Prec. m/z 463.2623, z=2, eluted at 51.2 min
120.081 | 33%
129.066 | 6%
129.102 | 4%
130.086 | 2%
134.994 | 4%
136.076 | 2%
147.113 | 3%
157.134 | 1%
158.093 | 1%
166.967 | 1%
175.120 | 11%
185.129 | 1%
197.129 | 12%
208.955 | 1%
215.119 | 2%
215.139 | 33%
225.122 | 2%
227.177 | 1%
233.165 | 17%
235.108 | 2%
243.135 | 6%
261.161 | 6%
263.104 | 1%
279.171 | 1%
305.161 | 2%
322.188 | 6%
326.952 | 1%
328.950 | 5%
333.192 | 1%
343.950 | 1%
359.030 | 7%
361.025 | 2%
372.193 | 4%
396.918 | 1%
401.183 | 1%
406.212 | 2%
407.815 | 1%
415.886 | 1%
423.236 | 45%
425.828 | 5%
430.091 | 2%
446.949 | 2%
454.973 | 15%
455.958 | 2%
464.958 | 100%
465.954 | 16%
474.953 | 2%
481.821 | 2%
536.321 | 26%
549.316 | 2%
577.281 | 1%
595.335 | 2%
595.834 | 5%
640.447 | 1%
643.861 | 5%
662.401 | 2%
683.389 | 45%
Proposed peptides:
1. EIFITFR - very likely, 85%
Matched intensity: 51%
Order taken from the database: E1-I2
Labelled peaks:
m/z 423.236: y3
m/z 683.389: y5
m/z 120.081: immonium F
m/z 215.139: a2
m/z 536.321: y4
m/z 233.165: internal-IF-CO
m/z 175.120: y1
m/z 322.188: y2
m/z 261.161: internal-IF
m/z 243.135: b2
m/z 372.193: b3-H2O
m/z 225.122: b2-H2O
m/z 406.212: y3-NH3
m/z 305.161: y2-NH3
m/z 158.093: y1-NH3
m/z 333.192: y5-H2O^2

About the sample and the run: Derived from Homo sapiens. Note that fragmentation was by HCD.